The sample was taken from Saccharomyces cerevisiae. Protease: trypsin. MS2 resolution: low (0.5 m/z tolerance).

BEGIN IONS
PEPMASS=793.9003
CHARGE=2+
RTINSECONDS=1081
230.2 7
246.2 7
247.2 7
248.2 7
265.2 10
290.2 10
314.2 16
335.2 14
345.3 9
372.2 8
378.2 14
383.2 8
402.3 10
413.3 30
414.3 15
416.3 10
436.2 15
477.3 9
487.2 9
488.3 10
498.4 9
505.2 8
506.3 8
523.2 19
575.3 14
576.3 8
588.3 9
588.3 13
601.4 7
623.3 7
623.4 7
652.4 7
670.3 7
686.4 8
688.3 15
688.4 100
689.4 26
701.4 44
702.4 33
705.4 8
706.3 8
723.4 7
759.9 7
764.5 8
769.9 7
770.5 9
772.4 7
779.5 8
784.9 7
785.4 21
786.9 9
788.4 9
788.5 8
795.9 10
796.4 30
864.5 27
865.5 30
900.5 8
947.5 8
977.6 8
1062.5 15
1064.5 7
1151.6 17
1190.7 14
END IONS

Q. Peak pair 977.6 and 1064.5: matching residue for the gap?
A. It works out to 86.9, which fits serine (S) (residue mass 87.0).

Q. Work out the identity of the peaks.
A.
345.3	y3
402.3	y4
701.4	y7
864.5	y8
977.6	y9
1064.5	y10
1151.6	y11
335.2	b3
436.2	b4
523.2	b5
723.4	b7
498.4	y5-NH3
505.2	b5-H2O
506.3	b5-NH3
705.4	b7-H2O
706.3	b7-NH3
784.9	precursor-H2O(2+)

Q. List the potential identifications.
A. NGYTSSIYGEIGLGR, probability 0.90